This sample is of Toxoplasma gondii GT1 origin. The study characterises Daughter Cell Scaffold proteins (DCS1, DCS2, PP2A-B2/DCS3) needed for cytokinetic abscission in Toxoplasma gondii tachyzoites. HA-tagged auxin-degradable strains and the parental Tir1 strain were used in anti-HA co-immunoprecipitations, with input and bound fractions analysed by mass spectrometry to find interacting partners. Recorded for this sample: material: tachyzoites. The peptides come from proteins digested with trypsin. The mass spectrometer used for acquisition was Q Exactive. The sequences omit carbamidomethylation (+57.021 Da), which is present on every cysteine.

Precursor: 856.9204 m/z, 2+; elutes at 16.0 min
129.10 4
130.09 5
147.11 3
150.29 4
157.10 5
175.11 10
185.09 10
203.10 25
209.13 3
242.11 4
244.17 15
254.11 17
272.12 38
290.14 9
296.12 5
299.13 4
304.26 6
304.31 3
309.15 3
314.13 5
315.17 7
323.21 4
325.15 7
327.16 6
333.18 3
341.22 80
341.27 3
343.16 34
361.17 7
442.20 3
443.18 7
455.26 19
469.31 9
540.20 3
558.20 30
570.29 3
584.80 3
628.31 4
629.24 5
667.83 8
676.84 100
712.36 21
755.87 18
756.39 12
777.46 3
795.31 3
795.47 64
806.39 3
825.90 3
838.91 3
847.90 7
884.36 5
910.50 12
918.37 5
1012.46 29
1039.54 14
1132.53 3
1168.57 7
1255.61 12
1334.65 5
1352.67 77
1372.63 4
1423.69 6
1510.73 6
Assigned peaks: 147.11 is y1 +K; 244.17 is y2 +P; 341.22 is y3 +P; 469.31 is y4 +K; 795.47 is y7 +PTQ; 910.50 is y8 +D; 1039.54 is y9 +E; 1168.57 is y10 +E; 584.80 is y10(2+); 1255.61 is y11 +S; 628.31 is y11(2+); 1352.67 is y12 +P; 676.84 is y12(2+); 1423.69 is y13 +A; 712.36 is y13(2+); 1510.73 is y14 +S; 755.87 is y14(2+); 806.39 is y15(2+) +T; 203.10 is b2 +TT; 290.14 is b3 +S; 361.17 is b4 +A; 918.37 is b9; 1372.63 is b13; 129.10 is y1-18; 130.09 is y1-17; 323.21 is y3-18; 777.46 is y7-18; 1334.65 is y12-18; 667.83 is y12-18(2+); 185.09 is b2-18; 272.12 is b3-18; 343.16 is b4-18; 175.11 is a2; 333.18 is a4; 847.90 is precursor-18(2+); 296.12 is internal PSE-18; 309.15 is internal PTQ-18; 314.13 is internal PSE; 327.16 is internal PTQ; 442.20 is internal DPTQ; 443.18 is internal PSEE; 455.26 is internal PTQK; 558.20 is internal PSEED
Peptide call: TTSAPSEEDPTQKPPK [confident, 99%]
Mods: none; Calculated monoisotopic mass: 1711.8265 Da; Mass error: -0.1 ppm; Cleavages seen: 13 of 15; Protein match: Uncharacterized protein (TGGT1_214950, A0A125YG17); Protein positions: 3-18; Organism: Toxoplasma gondii; Neutral mass: 1711.826 Da